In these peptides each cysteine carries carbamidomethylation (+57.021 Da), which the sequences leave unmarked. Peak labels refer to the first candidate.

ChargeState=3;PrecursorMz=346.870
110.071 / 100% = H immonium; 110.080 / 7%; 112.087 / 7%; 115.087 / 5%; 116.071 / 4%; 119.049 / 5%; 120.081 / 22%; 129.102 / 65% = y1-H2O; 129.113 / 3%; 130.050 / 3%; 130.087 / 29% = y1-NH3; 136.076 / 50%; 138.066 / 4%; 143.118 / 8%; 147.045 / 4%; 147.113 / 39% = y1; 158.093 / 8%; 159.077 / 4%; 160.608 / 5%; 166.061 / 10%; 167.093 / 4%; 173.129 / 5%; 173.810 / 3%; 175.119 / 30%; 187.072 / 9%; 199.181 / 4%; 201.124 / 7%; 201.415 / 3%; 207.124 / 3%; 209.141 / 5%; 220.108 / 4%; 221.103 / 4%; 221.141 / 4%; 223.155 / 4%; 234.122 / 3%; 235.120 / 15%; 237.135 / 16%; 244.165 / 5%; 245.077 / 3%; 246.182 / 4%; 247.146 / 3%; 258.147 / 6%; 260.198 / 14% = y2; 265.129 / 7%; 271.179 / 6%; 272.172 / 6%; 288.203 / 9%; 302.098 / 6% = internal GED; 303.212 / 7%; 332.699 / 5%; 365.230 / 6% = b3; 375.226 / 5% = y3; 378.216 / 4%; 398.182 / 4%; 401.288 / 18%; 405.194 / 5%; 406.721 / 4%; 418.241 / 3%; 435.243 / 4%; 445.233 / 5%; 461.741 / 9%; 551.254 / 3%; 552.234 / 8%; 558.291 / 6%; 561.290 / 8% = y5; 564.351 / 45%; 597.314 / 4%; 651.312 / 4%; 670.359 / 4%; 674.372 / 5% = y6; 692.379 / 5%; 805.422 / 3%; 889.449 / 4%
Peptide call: KVHLGEDLK
How sure: firm, 98%
Modifications: none; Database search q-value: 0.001; Protein's organism: Homo sapiens

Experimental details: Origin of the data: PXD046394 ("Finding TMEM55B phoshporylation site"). Source species: Homo sapiens. The sample: strain: U2OS; material: cells; genotype: TMEM55B wild type-GFP expression (adenovirus); treatment: sodium arsenite; dose: 300 µM; time: 2 h; extract: GFP pull-down, gel band, chymotrypsin digest. Fragmentation: HCD; instrument: Orbitrap Fusion Lumos.